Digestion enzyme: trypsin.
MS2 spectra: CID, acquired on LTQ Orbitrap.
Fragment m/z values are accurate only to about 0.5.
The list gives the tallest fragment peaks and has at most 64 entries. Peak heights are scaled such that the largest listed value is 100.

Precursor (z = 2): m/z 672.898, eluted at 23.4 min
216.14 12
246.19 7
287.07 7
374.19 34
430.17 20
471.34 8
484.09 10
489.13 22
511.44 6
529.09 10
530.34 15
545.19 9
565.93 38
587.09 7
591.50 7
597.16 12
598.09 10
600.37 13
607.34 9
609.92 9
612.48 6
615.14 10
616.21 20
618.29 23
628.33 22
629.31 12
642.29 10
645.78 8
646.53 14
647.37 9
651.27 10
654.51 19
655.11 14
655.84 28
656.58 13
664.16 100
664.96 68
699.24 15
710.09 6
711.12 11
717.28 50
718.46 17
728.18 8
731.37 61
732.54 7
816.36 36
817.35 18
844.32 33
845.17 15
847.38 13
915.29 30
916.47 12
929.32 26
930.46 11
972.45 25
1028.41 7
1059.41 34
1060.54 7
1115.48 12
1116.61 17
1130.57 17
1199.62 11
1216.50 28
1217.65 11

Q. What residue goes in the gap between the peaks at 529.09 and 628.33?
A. The difference is 99.24, which corresponds to valine (V), residue mass 99.07.

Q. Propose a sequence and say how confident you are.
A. KTSVLVATDIAAR - 99%

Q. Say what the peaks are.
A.
  246.19 y2
  430.17 y4
  545.19 y5
  717.28 y7
  816.36 y8
  929.32 y9
  1115.48 y11
  1216.50 y12
  529.09 b5
  628.33 b6
  699.24 b7
  915.29 b9
  1199.62 y12-NH3
  664.16 prec-H2O^2
  718.46 y7 isotope
  817.35 y8 isotope
  916.47 b9 isotope
  930.46 y9 isotope
  1217.65 y12 isotope

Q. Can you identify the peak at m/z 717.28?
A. m/z 717.28 is identified as y7, representing the last 7 residues (ATDIAAR), charge 1+.